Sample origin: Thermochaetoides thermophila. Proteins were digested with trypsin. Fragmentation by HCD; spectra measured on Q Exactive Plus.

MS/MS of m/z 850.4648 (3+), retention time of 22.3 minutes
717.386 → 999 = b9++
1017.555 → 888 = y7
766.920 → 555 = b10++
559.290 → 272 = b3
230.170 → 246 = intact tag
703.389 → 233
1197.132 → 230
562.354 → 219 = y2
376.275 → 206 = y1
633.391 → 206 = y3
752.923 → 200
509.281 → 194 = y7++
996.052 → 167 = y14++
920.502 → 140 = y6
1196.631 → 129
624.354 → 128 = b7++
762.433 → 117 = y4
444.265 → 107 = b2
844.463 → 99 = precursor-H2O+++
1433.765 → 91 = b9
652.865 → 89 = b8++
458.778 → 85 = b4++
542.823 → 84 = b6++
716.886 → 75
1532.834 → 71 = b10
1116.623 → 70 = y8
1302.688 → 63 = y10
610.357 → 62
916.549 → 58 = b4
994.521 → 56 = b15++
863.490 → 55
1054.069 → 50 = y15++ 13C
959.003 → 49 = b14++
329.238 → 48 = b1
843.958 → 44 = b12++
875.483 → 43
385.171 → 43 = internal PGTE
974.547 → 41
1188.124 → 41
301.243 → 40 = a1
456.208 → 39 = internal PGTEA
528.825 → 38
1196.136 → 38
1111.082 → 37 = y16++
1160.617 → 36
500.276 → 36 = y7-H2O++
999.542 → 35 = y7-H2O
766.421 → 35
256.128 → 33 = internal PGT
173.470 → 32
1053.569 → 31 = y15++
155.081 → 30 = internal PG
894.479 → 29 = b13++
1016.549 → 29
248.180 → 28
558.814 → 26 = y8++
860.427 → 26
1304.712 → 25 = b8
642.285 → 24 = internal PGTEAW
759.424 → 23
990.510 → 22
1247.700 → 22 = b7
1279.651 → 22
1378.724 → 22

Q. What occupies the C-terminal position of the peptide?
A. That is lysine (K).

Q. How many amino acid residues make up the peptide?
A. Number of residues: 17.

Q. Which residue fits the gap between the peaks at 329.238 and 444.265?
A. For a gap of 115.027, the match is aspartate (D), with residue mass 115.027.

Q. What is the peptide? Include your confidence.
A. [+229.1629]-VDDK[+229.1629]PAYGEVPGTEAWK[+229.1629]
ID confidence: 0.99